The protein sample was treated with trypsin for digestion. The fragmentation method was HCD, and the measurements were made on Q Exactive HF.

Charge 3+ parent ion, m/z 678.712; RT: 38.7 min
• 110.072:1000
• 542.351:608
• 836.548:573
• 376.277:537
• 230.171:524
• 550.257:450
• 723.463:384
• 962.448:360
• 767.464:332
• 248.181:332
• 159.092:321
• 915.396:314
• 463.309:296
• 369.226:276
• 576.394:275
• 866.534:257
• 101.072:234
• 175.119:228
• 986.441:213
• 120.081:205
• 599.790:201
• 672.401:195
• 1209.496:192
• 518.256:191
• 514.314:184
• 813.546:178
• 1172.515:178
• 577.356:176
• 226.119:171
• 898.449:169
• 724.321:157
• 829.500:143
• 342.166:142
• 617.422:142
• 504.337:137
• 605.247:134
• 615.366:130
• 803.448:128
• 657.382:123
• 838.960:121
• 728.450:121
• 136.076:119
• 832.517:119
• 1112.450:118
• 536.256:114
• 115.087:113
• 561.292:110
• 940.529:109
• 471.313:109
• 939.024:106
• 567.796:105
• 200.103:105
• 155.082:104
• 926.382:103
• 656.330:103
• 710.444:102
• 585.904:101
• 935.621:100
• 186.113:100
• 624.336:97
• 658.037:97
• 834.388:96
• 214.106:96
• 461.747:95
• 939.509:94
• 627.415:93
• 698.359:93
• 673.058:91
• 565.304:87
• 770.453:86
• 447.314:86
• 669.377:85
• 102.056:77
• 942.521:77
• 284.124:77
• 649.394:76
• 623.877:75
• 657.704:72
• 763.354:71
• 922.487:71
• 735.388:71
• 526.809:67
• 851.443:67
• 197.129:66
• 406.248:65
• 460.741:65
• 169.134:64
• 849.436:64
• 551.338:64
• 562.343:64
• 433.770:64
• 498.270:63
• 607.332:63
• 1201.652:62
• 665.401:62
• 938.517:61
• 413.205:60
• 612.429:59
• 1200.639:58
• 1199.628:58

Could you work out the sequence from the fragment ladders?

Given a precursor m/z of 678.712 and a charge of 3+, the neutral mass equals 2033.114 Da.

Reading from the C-terminal end, the y series starts at water plus a proton (19.018):
y1 376.277: +357.259 = K(+229.16)
y2 463.309: +87.032 = S
y3 576.394: +113.085 = L/I
y4 723.463: +147.069 = F
y5 836.548: +113.085 = L/I
y6 935.621: +99.073 = V
Between the last y ion and the whole peptide (MH+): 1098.50 = a gap, left open

b series | from N-terminus | start H+ (1.007):
b 763.354: +762.347 = a gap, left open
b 834.388: +71.034 = A
b 962.448: +128.060 = Q

The complement of y 935.621 lies 137.06 from b 962.448: H

From these steps alone: [gap 762.347]AQHVLFLSK[TMT6plex]. Read L as L or I.

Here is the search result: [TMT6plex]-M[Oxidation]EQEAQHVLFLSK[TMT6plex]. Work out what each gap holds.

The gap of 762.347 is [TMT6plex]-M[Oxidation]EQE, calculated 762.342.
Its calculated mass is 2033.102 Da, and the precursor gives 2033.114.

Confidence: 0.99
Peak identities:
y1	376.277
y2	463.309
y3	576.394
y4	723.463
y5	836.548
y6	935.621
b4	763.354
b5	834.388
b6	962.448
b7²⁺	550.257
b8²⁺	599.790
b9²⁺	656.330
b6-CH4SO	898.449
imm. Q	101.072
imm. E	102.056
imm. H	110.072
imm. F	120.081
intact tag	230.171